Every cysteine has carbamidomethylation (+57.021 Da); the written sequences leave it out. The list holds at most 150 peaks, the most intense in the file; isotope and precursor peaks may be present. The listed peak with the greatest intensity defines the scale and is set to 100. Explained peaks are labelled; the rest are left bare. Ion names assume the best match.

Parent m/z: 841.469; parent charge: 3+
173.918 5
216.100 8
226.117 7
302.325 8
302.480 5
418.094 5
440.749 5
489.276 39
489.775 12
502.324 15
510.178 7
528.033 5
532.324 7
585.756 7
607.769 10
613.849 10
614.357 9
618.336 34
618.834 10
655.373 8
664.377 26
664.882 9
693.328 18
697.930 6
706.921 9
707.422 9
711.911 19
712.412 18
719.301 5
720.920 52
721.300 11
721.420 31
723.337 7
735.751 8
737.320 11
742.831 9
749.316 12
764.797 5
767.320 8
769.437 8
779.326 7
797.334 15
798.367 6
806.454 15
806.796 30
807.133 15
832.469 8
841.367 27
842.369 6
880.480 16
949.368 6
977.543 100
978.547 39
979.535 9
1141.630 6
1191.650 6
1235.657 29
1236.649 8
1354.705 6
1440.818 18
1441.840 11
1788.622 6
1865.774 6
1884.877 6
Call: no peptide assigned
Measured neutral mass: 2521.385 Da

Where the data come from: Sampled organism(s): Mus musculus. The digest was prepared with trypsin. The instrument was Q Exactive HF, and the fragmentation method was HCD.